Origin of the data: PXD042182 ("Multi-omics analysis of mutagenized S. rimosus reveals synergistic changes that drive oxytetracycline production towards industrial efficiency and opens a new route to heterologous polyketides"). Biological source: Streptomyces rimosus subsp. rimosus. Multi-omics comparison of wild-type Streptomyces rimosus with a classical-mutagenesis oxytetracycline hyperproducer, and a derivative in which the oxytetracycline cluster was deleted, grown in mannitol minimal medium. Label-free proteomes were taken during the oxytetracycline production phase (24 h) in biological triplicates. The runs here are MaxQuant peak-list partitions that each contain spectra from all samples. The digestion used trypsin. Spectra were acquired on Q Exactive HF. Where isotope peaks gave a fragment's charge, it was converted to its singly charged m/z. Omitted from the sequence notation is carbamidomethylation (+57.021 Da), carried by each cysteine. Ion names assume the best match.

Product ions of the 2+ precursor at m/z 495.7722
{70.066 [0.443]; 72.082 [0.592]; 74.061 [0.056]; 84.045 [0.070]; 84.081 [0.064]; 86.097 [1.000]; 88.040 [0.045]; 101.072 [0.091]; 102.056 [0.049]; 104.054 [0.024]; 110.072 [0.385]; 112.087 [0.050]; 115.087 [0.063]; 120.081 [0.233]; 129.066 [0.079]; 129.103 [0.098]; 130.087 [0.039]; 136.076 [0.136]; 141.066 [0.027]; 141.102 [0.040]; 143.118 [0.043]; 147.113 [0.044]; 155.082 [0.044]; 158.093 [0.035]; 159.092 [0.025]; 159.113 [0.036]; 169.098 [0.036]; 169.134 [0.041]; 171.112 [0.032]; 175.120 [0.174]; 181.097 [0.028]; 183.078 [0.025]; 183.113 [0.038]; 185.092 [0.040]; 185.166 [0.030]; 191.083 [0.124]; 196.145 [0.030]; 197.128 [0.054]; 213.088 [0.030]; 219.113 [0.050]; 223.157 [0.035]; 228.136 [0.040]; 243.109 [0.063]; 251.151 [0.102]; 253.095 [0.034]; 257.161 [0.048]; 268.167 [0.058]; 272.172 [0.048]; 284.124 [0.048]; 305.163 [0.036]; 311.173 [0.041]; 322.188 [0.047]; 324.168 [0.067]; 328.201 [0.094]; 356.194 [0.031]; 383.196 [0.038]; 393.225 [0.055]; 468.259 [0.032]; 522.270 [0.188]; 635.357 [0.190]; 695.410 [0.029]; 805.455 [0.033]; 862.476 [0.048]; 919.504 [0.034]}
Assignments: y1 +R = 175.120 | y2 +F = 322.188 | y3 +A = 393.225 | y4 +E = 522.270 | y5 +I = 635.357 | y7 +GL = 805.455 | y8 +G = 862.476 | y9 +G = 919.504 | b2 +AG = 129.066 | b4 +GG = 243.109 | b5 +L = 356.194 | y2-NH3 = 305.163 | a2 = 101.072 | a3 = 158.093 | a5 = 328.201 | int. GGL = 228.136 | Imm-E-H2O = 84.045 | Imm-L/I = 86.097 | Imm-E = 102.056 | Imm-R-NH3 = 112.087 | Imm-F = 120.081
Match: AGGGLIEAFR (prob. 0.99)
Modifications: none
Calculated mass: 989.5294 Da
Mass error: +0.4 ppm
Share of listed intensity explained: 44%
Cleavages seen: 9 of 9
Protein match: Transcriptional regulator YqjI (yqjI2, A0ABY3ZBP9)
Precursor neutral mass: 989.530 Da